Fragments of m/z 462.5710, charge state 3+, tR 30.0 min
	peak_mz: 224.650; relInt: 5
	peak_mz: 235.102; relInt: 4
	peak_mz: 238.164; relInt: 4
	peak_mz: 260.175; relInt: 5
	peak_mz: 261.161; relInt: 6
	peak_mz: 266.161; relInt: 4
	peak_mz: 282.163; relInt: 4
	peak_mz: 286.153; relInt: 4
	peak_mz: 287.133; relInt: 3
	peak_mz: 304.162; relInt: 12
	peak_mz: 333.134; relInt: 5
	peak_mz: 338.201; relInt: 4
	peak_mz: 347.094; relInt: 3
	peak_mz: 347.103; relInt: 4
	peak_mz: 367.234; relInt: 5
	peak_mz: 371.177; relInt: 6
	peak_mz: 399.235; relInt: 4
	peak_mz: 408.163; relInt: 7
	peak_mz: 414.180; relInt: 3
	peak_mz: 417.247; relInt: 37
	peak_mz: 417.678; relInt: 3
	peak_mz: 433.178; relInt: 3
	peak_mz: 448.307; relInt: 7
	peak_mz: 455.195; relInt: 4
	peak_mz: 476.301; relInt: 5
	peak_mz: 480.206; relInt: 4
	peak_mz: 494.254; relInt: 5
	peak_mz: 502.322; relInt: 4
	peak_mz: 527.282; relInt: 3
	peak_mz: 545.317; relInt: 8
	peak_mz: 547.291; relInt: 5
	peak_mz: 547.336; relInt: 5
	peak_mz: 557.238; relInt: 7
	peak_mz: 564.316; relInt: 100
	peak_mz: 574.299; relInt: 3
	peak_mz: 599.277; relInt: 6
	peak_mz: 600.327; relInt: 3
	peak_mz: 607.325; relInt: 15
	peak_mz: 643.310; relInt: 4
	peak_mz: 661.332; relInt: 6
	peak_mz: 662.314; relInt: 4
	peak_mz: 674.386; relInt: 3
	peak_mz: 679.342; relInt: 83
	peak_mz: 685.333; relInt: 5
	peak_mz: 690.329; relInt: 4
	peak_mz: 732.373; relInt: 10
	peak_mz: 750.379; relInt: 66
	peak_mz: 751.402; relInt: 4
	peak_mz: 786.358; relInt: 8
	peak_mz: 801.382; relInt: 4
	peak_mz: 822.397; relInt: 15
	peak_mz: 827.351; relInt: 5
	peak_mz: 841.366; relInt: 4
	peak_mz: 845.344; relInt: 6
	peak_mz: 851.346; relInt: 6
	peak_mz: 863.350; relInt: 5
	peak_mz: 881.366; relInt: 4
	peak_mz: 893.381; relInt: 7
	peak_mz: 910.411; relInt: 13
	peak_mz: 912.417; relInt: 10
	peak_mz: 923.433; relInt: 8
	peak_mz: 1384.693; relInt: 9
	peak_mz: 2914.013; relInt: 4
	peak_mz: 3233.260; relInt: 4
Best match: HKPLC[Carbamidomethyl]ADFLER (99%)
Modifications: carbamidomethylation on C5
Molecular formula: C61H96N18O17S
Theoretical neutral mass: 1384.6922 Da
Precursor error: -0.7 ppm
Backbone bonds with an ion: 7 of 10
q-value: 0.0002
Assignments: 564.316 [y4]; 679.342 [y5]; 750.379 [y6]; 417.247 [y3]; 822.397 [b7]; 910.411 [y7]; 304.162 [y2]; 732.373 [y6-18]; 893.381 [y7-17]; 557.238 [internal-PLC[Carbamidomethyl]AD]; 448.307 [a4]; 371.177 [internal-PLC[Carbamidomethyl]]; 661.332 [y5-18]; 261.161 [internal-FL]; 476.301 [b4]; 547.291 [y4-17]; 286.153 [y2-18]; 399.235 [y3-18]; 662.314 [y5-17]; 266.161 [b2]; 238.164 [a2]; 347.103 [internal-C[Carbamidomethyl]AD]; 287.133 [y2-17]

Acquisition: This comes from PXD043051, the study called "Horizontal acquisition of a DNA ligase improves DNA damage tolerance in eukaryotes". Sample origin: Adineta vaga. Enzyme used for proteolysis: trypsin. MS instrument: timsTOF Pro.